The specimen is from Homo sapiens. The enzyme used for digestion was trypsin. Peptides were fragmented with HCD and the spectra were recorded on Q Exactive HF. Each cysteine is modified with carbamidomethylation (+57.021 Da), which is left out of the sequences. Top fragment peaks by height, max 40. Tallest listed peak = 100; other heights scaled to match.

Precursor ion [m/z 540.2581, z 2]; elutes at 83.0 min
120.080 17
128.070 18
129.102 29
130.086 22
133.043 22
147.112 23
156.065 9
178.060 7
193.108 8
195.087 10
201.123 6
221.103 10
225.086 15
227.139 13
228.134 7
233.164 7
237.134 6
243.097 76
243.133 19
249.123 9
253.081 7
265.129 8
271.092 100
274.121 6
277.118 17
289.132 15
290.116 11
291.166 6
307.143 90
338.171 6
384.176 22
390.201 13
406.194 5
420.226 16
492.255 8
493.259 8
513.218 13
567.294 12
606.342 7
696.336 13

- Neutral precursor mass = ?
  The value is 1078.502 Da, the product of (m/z − 1.00728) and 2.

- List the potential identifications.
  (+26)-EDIEFICK, 0.90

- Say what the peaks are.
  120.08 immonium F | 128.07 a1+ | 129.10 y1-H2O+ | 130.09 y1-NH3+ | 133.04 immonium C(cam) | 147.11 y1+ | 156.07 b1+ | 243.10 a2+ | 243.13 int. IE | 249.12 int. EF-CO | 253.08 b2-H2O+ | 271.09 b2+ | 274.12 int. IC | 277.12 int. EF | 289.13 y2-H2O+ | 290.12 y2-NH3+ | 307.14 y2+ | 384.18 b3+ | 390.20 int. IEF | 420.23 y3+ | 513.22 b4+ | 567.29 y4+ | 696.34 y5+

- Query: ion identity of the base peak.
  m/z 271.092 represents b2+, namely the first 2 residues (ED), charge 1+.

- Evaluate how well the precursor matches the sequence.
  Theory gives m/z 540.2575; the error is then +1.1 ppm.

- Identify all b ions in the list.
  b1, b2, b3 and b4.

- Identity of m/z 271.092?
  It is b2+ at m/z 271.092: the first 2 residues (ED), charge 1+.